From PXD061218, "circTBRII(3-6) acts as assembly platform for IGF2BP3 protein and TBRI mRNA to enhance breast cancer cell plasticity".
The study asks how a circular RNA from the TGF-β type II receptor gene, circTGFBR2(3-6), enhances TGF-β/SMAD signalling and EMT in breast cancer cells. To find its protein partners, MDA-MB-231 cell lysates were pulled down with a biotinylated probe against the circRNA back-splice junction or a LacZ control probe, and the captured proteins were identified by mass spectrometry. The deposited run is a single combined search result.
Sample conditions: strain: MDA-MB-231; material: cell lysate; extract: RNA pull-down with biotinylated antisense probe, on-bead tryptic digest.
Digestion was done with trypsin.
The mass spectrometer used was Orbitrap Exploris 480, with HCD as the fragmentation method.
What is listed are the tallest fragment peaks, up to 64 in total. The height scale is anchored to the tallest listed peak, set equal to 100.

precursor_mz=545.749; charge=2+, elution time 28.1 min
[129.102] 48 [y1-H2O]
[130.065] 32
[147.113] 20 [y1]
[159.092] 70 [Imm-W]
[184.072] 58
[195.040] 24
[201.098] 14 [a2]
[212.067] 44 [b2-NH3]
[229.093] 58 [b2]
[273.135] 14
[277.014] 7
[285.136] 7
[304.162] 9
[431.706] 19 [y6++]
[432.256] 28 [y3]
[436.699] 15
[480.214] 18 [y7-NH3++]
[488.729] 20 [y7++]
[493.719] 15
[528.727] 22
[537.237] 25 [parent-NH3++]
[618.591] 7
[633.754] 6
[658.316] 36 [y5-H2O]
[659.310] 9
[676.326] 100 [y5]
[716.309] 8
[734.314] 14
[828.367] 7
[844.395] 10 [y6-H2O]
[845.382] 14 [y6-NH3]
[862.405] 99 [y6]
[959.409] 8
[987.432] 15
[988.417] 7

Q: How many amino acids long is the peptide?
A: Residue count: 8.

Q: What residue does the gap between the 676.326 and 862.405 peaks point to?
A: Peak-to-peak difference 186.079; matches tryptophan (W), residue mass 186.079.

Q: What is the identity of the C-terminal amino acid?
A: K = lysine.

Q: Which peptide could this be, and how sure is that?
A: NNWEDREK [near certain]

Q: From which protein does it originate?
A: Poly [ADP-ribose] polymerase 2 (PARP2, Q9UGN5), residues 186 to 193.

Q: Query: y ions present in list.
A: y1, y3, y5, y6 and y7.

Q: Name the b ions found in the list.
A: b2.

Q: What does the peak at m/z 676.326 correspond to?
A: That's y5 at m/z 676.326, in other words the last 5 residues (EDREK), charge 1+.